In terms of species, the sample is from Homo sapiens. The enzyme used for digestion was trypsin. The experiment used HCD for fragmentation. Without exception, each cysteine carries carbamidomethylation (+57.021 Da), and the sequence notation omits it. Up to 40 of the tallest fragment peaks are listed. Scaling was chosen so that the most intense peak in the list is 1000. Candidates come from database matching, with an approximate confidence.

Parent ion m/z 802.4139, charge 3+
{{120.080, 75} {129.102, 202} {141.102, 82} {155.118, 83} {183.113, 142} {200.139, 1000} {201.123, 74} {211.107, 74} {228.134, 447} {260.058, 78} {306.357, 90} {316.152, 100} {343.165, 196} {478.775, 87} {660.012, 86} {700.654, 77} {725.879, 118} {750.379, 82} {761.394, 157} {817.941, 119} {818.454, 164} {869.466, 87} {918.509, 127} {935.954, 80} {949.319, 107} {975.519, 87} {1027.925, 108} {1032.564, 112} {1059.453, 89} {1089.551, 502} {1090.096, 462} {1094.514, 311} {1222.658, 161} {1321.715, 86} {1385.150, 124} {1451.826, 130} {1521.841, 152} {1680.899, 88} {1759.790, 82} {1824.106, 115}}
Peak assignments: internal-SI-H2O at 183.113 | a2+ at 200.139 | internal-SI at 201.123 | b2-NH3+ at 211.107 | b2+ at 228.134 | internal-LDS at 316.152 | b3+ at 343.165 | y19++ at 1089.551 | y9+ at 1094.514
Proposed peptide: NLDLDSIIAEVKAQ[Deamidated]YEEIANR
Confidence in the match: 30%
Runners-up: NLDLDSIIAEVKAQYEEIAN[Deamidated]R 30%; something else 40%
Measured neutral mass: 2404.220 Da